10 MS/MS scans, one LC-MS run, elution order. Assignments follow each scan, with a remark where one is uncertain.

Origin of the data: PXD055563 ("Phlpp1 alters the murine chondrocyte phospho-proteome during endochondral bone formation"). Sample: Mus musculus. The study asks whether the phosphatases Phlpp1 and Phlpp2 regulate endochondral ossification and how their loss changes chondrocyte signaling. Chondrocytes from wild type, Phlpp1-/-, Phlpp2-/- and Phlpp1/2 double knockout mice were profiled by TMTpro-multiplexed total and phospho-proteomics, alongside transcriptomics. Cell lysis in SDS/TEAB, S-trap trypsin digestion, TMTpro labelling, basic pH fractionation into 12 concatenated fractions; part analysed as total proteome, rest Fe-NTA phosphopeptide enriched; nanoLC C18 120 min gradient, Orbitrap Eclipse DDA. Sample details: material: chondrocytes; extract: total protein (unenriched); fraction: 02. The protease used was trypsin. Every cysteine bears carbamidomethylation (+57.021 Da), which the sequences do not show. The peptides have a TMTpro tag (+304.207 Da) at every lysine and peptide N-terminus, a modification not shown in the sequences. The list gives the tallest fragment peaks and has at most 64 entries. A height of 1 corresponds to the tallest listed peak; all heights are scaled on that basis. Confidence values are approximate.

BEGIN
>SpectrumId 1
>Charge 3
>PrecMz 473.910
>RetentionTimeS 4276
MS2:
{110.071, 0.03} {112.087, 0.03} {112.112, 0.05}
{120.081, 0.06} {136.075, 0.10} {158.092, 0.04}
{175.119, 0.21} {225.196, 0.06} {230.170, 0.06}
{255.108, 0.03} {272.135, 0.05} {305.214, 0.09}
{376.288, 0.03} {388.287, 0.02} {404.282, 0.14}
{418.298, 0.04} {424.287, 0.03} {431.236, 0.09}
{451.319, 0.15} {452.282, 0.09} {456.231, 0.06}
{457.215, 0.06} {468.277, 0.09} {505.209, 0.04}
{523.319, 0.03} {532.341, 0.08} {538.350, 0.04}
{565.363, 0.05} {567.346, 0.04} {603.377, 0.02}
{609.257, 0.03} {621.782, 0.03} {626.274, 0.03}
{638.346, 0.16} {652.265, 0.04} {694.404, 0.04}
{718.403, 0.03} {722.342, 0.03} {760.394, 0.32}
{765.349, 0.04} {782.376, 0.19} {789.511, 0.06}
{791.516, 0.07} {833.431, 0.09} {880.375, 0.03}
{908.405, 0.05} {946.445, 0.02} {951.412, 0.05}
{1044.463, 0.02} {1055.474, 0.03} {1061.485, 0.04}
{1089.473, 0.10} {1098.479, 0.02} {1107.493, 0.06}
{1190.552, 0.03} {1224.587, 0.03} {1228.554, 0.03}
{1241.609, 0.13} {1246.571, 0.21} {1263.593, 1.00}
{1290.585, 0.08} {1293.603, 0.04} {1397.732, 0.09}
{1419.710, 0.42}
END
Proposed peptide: FADLSEAANR + a sodium ion in place of a proton (+21.982 Da) (site open) - 90%
Precursor neutral mass: 1418.708 Da
Matched peaks: 112.087 [immonium R-NH3], 120.081 [immonium F], 158.092 [y1-NH3], 175.119 [y1], 272.135 [y2-NH3], 305.214 [whole tag], 424.287 [a1], 431.236 [y4], 452.282 [b1], 523.319 [b2], 638.346 [b3], 652.265 [y6-NH3], 765.349 [y7-NH3], 782.376 [y7], 880.375 [y8-NH3], 951.412 [y9-NH3], 1419.710 [p]

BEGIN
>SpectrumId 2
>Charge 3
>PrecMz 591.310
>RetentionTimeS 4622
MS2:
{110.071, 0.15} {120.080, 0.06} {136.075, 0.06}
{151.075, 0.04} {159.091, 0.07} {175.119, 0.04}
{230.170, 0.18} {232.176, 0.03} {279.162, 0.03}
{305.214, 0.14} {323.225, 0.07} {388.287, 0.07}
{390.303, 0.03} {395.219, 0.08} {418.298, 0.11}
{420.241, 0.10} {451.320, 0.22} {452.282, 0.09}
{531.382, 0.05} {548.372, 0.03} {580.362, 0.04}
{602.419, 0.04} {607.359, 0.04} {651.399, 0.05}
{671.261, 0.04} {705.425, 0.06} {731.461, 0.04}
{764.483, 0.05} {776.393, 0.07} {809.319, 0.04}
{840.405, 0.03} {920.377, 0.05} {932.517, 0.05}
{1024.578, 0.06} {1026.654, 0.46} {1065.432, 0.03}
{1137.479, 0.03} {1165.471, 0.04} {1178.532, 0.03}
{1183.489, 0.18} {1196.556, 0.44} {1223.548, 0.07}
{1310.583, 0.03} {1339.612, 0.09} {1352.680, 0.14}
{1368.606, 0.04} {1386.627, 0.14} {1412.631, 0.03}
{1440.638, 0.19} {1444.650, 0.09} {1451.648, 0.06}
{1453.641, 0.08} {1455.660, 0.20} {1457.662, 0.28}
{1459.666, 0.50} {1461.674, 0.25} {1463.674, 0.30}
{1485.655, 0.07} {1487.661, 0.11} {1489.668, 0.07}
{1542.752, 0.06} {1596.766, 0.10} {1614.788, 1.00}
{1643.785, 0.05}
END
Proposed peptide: none found
Precursor neutral mass: 1770.908 Da

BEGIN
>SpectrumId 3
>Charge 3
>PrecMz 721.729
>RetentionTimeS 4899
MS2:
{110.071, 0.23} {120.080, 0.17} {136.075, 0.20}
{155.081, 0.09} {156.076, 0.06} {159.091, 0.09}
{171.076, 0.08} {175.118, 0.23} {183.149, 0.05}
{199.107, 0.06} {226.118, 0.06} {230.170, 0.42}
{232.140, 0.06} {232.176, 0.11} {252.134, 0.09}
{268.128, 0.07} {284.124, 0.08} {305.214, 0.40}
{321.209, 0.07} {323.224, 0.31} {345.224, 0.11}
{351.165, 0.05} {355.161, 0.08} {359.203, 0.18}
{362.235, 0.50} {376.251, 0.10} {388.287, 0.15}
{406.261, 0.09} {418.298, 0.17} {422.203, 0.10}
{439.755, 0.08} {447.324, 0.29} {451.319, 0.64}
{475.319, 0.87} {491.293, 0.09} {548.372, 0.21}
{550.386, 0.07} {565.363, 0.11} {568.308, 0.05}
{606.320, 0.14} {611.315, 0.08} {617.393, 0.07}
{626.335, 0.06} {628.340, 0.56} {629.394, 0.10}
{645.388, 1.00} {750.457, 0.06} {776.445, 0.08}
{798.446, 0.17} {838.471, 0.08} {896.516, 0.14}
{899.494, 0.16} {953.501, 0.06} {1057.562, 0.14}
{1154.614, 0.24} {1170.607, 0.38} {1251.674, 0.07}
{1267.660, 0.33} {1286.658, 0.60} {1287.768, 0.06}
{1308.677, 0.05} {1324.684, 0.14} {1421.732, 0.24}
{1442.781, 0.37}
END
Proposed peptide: GIP[Oxidation]GPPGPP[Oxidation]GTTGLPGELGR - 65%
Precursor neutral mass: 2162.165 Da
Matched peaks: 155.081 [GP internal], 171.076 [P[Oxidation]G internal], 175.118 [y1], 232.140 [y2], 252.134 [GPP internal], 268.128 [P[Oxidation]GP internal], 284.124 [PGE internal], 305.214 [whole tag], 345.224 [y3], 362.235 [b1], 422.203 [P[Oxidation]GPPG internal], 447.324 [a2], 475.319 [b2], 611.315 [y6-NH3], 617.393 [a4], 628.340 [y6], 645.388 [b4], 798.446 [y8], 896.516 [b7], 899.494 [y9], 1057.562 [y11], 1170.607 [y12], 1267.660 [y13], 1324.684 [y14], 1421.732 [y15]

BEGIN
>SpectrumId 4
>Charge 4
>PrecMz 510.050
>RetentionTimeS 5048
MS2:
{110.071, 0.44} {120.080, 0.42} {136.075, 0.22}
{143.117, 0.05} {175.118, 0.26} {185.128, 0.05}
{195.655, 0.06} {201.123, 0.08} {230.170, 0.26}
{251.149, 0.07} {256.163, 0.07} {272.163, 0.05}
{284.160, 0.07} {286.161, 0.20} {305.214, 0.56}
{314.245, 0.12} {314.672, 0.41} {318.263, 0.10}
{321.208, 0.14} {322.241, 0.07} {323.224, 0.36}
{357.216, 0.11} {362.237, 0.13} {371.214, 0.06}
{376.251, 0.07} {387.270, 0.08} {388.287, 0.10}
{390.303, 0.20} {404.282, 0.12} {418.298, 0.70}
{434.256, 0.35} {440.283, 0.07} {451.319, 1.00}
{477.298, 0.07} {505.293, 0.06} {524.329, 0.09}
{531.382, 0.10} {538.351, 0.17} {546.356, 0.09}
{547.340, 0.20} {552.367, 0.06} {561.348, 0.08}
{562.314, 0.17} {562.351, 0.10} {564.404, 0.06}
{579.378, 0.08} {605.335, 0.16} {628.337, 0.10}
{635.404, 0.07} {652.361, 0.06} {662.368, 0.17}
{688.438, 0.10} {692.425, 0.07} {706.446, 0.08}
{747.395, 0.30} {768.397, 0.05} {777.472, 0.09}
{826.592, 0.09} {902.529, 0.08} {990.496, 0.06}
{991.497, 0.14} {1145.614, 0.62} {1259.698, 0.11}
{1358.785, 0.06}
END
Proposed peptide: EAGAGGLAIAVEGPSK isolated at M+2 - 99%
Share of listed intensity explained: 28% | Precursor neutral mass: 2036.171 Da (M+2 peak) | Order not fixed by the main ion series: A4-G6, L7-E12
Matched peaks: 256.163 [AIA internal], 305.214 [whole tag], 434.256 [b1], 451.319 [y1], 477.298 [a2], 505.293 [b2], 538.351 [y2], 562.314 [b3], 635.404 [y3], 692.425 [y4], 747.395 [b6], 902.529 [y6-H2O]

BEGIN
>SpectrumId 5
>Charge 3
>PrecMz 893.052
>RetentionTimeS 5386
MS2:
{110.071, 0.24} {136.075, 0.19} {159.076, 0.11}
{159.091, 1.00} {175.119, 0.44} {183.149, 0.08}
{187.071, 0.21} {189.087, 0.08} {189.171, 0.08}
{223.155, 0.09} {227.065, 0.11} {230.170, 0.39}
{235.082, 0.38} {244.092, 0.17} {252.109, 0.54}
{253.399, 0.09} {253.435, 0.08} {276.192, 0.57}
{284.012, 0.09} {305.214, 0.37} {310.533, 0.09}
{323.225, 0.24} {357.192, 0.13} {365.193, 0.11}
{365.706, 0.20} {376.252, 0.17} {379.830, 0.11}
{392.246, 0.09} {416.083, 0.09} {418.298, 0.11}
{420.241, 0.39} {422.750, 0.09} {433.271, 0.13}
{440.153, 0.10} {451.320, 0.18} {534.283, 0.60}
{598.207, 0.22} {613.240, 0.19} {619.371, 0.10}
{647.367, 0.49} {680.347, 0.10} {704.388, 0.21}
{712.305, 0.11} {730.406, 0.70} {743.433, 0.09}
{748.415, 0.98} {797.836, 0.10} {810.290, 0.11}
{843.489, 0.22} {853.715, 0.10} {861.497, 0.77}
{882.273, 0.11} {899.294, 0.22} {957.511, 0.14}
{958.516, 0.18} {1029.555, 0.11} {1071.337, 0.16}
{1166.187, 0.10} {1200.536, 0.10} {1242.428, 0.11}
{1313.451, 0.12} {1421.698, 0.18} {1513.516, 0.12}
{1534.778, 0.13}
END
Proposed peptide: DNLTLWTSENQGDEGDAGEGEN with a sodium ion in place of a proton (+21.982 Da); the site is not settled - 40%
Precursor neutral mass: 2676.134 Da
Matched peaks: 159.076 [EG-CO internal], 159.091 [immonium W], 187.071 [EG internal], 189.087 [TS internal], 244.092 [y2-H2O], 305.214 [whole tag], 392.246 [a1], 420.241 [b1], 534.283 [b2], 598.207 [y6], 619.371 [a3], 647.367 [b3], 730.406 [b4-H2O], 748.415 [b4], 843.489 [b5-H2O], 861.497 [b5], 882.273 [y9-NH3], 899.294 [y9], 1071.337 [y11], 1313.451 [y13]

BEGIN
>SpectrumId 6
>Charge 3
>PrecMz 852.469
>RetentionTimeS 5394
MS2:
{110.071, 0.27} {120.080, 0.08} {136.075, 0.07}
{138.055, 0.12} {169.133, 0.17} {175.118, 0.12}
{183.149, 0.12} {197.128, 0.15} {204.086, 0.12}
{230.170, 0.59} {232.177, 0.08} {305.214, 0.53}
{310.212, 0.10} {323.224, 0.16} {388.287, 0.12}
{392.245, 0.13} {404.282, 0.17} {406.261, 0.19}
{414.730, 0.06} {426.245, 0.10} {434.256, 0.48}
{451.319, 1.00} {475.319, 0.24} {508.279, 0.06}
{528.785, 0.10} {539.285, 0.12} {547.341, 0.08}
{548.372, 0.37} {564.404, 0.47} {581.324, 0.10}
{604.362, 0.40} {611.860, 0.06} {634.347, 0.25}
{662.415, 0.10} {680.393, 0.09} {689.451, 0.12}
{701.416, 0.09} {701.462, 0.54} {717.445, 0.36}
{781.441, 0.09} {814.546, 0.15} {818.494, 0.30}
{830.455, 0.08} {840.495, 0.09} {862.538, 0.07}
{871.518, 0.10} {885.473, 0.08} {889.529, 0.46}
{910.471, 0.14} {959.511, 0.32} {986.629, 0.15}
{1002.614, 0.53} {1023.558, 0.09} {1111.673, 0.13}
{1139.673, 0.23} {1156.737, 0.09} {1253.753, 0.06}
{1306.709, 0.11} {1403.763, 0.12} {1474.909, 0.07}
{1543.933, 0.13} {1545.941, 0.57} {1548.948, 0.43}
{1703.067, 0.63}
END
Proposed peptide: GSQGPPGPIGPP[Oxidation]GLIGEQGIPGPR - 35%
Precursor neutral mass: 2554.385 Da
Matched peaks: 175.118 [y1], 305.214 [whole tag], 426.245 [y4], 634.347 [b4], 885.473 [b7], 910.471 [y9], 1023.558 [y10], 1306.709 [y13], 1403.763 [y14]

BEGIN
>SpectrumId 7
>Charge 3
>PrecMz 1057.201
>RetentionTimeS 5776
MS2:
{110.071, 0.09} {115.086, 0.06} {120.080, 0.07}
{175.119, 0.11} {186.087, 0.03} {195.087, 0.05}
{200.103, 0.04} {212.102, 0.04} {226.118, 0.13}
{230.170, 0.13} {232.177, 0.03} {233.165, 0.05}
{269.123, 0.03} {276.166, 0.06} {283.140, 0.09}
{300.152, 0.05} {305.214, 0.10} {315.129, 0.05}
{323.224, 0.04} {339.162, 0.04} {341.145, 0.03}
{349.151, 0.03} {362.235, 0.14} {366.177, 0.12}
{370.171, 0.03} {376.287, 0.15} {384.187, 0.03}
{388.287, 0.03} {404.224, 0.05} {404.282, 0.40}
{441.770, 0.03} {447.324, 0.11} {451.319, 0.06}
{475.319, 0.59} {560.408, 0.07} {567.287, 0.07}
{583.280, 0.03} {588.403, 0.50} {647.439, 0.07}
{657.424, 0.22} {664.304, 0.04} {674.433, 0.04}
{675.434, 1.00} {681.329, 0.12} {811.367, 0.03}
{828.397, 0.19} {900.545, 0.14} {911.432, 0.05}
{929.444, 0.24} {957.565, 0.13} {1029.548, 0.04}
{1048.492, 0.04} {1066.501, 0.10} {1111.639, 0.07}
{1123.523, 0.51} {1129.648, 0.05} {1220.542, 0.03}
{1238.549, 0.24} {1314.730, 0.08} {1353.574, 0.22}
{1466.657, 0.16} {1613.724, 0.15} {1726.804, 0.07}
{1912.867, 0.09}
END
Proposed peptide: VALSPQGTAQGELFLDDGHTFNYQTR - 99%
Share of listed intensity explained: 88% | Precursor neutral mass: 3168.581 Da | Termini: one end was not made by the enzyme | Order not fixed by the main ion series: P5-Q6, T8-A9
Matched peaks: 110.071 [immonium H], 120.080 [immonium F], 175.119 [y1], 186.087 [QG internal], 195.087 [GH internal], 200.103 [AQ internal], 226.118 [PQ internal], 276.166 [y2], 283.140 [PQG internal], 300.152 [GEL internal], 305.214 [whole tag], 315.129 [QGE internal], 370.171 [SPQG internal], 376.287 [a1], 384.187 [PQGT internal], 404.224 [y3], 404.282 [b1], 447.324 [a2], 475.319 [b2], 560.408 [a3], 567.287 [y4], 583.280 [PQGTAQ internal], 588.403 [b3], 647.439 [a4], 657.424 [b4-H2O], 664.304 [y5-NH3], 675.434 [b4], 681.329 [y5], 811.367 [y6-NH3], 828.397 [y6], 900.545 [b6], 911.432 [y7-H2O], 929.444 [y7], 957.565 [b7], 1048.492 [y8-H2O], 1066.501 [y8], 1111.639 [b9-H2O], 1123.523 [y9], 1129.648 [b9], 1220.542 [y10-H2O], 1238.549 [y10], 1314.730 [b11], 1353.574 [y11], 1466.657 [y12], 1613.724 [y13], 1726.804 [y14], 1912.867 [y16]

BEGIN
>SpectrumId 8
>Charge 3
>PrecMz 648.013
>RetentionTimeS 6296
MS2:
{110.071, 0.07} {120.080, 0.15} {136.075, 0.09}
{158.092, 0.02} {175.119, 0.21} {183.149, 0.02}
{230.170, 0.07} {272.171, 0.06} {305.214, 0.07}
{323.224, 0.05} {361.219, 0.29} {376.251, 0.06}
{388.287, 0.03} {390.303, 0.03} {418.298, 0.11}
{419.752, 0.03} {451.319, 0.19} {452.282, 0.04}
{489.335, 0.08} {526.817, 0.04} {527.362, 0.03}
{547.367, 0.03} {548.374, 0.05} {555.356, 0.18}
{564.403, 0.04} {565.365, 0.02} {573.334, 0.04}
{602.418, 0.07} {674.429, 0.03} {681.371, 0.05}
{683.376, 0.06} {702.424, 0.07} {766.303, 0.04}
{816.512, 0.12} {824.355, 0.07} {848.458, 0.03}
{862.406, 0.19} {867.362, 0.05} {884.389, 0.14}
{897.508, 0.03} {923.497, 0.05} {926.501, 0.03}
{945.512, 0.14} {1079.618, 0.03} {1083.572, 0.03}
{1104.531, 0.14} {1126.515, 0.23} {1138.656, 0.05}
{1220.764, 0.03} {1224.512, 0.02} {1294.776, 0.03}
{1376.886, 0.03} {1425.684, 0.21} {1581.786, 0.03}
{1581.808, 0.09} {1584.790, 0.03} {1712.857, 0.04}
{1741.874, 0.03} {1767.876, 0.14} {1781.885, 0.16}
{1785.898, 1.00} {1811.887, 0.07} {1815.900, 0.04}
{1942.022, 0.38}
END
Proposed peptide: AILVDLEPGTMDSVR, carrying a sodium ion in place of a proton (+21.982 Da) at an undetermined site - 90%
Precursor neutral mass: 1941.017 Da
Matched peaks: 158.092 [y1-NH3], 175.119 [y1], 305.214 [whole tag], 361.219 [y3], 376.251 [b1], 489.335 [b2], 602.418 [b3], 862.406 [y8], 1104.531 [y10], 1224.512 [y11-NH3], 1581.808 [b12], 1942.022 [p]

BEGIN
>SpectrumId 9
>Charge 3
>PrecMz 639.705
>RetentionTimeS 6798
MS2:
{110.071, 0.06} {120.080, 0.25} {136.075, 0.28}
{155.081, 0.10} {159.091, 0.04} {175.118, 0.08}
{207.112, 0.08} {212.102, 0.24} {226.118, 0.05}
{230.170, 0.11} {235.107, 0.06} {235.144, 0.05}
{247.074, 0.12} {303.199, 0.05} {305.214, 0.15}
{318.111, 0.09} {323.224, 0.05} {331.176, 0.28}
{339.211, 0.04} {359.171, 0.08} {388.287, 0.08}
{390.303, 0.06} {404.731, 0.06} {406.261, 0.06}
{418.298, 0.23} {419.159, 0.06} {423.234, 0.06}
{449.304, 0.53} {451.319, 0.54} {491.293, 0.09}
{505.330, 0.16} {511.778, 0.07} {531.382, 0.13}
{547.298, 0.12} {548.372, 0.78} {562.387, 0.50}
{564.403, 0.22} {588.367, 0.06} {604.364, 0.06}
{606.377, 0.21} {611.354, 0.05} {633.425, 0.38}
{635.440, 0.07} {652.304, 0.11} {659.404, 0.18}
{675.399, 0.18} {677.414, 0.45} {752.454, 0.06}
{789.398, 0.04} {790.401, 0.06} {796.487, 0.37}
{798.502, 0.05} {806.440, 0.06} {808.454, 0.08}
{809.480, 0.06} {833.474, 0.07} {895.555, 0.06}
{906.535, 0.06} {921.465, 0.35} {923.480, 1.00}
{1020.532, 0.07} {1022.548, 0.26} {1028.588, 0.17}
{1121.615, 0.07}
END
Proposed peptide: no peptide assigned
Precursor neutral mass: 1916.093 Da

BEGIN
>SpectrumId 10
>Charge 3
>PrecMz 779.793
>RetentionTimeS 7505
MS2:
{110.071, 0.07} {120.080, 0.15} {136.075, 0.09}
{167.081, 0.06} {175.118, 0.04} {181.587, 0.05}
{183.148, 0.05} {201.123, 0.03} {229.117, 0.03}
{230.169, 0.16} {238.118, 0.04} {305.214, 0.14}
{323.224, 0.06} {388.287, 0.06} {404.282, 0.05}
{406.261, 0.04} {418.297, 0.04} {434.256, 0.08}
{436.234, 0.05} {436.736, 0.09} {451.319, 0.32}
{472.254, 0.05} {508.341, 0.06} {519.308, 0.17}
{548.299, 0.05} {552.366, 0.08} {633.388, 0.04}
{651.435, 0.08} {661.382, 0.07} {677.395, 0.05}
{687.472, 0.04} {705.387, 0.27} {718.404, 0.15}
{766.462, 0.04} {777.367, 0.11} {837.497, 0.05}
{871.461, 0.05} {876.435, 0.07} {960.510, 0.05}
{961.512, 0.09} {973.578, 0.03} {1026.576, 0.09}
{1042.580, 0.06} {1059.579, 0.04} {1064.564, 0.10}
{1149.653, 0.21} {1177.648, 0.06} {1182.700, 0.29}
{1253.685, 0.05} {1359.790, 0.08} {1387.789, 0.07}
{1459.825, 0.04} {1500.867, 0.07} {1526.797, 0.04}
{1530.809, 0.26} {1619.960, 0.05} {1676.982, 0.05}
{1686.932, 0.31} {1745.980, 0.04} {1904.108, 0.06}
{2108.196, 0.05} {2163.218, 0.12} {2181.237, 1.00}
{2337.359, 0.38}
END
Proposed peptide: no confident match
Precursor neutral mass: 2336.357 Da